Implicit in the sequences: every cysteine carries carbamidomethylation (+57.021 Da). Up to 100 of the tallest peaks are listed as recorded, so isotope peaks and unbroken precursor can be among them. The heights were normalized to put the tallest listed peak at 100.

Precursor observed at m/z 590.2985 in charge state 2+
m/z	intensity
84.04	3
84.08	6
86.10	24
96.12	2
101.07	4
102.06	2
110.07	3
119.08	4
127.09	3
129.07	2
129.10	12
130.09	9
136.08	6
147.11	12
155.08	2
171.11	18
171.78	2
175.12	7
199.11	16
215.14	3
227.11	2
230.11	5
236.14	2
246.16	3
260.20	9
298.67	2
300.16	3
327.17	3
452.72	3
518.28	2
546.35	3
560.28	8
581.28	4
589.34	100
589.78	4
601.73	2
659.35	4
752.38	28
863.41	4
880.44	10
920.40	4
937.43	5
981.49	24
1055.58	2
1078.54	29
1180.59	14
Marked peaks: 147.11 is y1; 260.20 is y2; 518.28 is y4; 752.38 is y6; 880.44 is y7; 981.49 is y8; 1078.54 is y9; 199.11 is b2; 300.16 is b3; 920.40 is b8; 129.10 is y1-H2O; 130.09 is y1-NH3; 863.41 is y7-NH3; 171.11 is a2; 230.11 is int(TQ); 327.17 is int(PTQ); 84.04 is imm. E-H2O; 84.08 is imm. K-NH3; 86.10 is imm. L/I; 101.07 is imm. Q; 102.06 is imm. E; 136.08 is imm. Y
Matches:
* TPTQYAEEIK, 99%
Molecular formula: C52H82N12O19
Calculated mass: 1178.5819 Da
Precursor error: +0.4 ppm
Explained intensity: 56%
Bond coverage: 7 of 9
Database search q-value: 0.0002
Protein match: Cell division protein FtsA (ftsA, P47203)
Organism: Pseudomonas aeruginosa
Measured neutral mass: 1178.582 Da

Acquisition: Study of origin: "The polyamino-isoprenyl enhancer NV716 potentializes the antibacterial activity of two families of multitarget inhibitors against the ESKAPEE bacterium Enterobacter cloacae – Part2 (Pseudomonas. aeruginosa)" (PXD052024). The sample was obtained from Pseudomonas aeruginosa BWHPSA046. The proteins were cleaved with trypsin. The mass spectrometer was Q Exactive Plus. Where isotope peaks gave a fragment's charge, it was converted to its singly charged m/z.